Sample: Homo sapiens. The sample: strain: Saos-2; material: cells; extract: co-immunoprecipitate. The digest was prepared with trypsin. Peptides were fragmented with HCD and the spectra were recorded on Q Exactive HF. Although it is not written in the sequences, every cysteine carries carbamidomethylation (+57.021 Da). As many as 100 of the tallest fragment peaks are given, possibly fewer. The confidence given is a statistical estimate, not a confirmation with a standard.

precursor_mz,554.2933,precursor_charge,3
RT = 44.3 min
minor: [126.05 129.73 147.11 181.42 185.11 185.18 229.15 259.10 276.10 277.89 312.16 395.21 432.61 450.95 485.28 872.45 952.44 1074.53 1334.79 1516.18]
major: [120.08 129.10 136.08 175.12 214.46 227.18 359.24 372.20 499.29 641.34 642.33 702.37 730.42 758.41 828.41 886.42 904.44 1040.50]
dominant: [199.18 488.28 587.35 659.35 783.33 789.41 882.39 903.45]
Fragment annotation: 175.12 -> y1; 359.24 -> y3; 488.28 -> y4; 587.35 -> y5; 702.37 -> y6; 789.41 -> y7; 395.21 -> y7++; 903.45 -> y8; 372.20 -> b3; 485.28 -> b4; 659.35 -> b6; 758.41 -> b7; 872.45 -> b8; 1074.53 -> b10; 886.42 -> y8-NH3; 641.34 -> b6-H2O; 642.33 -> b6-NH3; 730.42 -> a7
Sequences that fit:
* RSQISSVNSDVEALR, probability 99%
Formula: C67H117N23O26 | Theoretical neutral mass: 1659.8540 Da | Precursor mass error: +2.4 ppm | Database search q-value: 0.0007 | Protein's organism: Homo sapiens | Residues the ladder does not order: R1-Q3, A13-L14